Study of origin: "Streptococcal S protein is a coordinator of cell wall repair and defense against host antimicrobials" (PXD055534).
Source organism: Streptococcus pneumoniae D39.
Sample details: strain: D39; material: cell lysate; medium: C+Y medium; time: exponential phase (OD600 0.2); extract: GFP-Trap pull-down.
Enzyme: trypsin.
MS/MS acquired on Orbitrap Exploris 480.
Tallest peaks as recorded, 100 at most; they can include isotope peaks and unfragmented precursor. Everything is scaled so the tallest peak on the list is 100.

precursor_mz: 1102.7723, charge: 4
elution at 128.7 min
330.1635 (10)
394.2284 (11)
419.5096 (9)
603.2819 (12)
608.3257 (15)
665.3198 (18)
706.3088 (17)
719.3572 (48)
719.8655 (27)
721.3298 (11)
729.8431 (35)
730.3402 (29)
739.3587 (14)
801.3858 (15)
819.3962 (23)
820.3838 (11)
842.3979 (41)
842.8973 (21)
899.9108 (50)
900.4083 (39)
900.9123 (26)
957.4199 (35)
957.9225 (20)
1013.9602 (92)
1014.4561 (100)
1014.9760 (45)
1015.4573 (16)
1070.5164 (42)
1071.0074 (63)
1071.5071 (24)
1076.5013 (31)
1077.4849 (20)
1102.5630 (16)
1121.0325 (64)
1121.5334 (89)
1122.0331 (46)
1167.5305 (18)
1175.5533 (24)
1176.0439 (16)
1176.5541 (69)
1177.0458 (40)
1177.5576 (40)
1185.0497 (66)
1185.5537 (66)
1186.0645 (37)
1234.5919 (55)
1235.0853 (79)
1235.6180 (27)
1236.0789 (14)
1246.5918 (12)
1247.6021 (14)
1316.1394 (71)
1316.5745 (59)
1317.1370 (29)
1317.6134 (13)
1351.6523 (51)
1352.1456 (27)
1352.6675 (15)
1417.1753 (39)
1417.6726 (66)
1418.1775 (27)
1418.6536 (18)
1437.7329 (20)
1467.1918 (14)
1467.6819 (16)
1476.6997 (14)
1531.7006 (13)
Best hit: VETNFDIEQVATEVMAYVQTIIDDMDVEATLSNDYNRR (99%)
Modified residues: none
Chemical formula: C188H295N49O69S2
Theoretical neutral mass: 4407.0523 Da
Bond coverage: 20 of 37
Protein's organism: Streptococcus pneumoniae
Precursor neutral mass: 4407.060 Da
Residues whose order the peaks leave open: V1-T3, N4-D6, E8-Q9, T12-E13, M25-D26, V27-D34, Y35-R38
Assigned peaks: 330.1635 (b3), 608.3257 (y4), 706.3088 (b6), 719.3572 (y12 2+), 719.8655 (y12 2+ isotope), 801.3858 (b7-H2O), 819.3962 (b7), 820.3838 (y6-NH3), 842.3979 (y14 2+), 842.8973 (y14 2+ isotope), 899.9108 (y15 2+), 900.4083 (y15 2+ isotope), 900.9123 (y15 2+ 2nd isotope), 957.4199 (y16 2+), 957.9225 (y16 2+ isotope), 1013.9602 (y17 2+), 1014.4561 (y17 2+ isotope), 1070.5164 (y18 2+), 1076.5013 (b9), 1121.0325 (y19 2+), 1121.5334 (y19 2+ isotope), 1122.0331 (y19 2+ 2nd isotope), 1175.5533 (b10), 1176.5541 (y20-NH3 2+), 1177.0458 (y20-NH3 2+ isotope), 1177.5576 (y20-NH3 2+ 2nd isotope), 1185.0497 (y20 2+), 1185.5537 (y20 2+ isotope), 1186.0645 (y20 2+ 2nd isotope), 1234.5919 (y21 2+), 1235.0853 (y21 2+ isotope), 1246.5918 (b11), 1247.6021 (b11 isotope), 1316.1394 (y22 2+), 1351.6523 (y23 2+), 1352.1456 (y23 2+ isotope), 1417.1753 (y24 2+), 1417.6726 (y24 2+ isotope), 1418.1775 (y24 2+ 2nd isotope), 1437.7329 (y12), 1476.6997 (b13)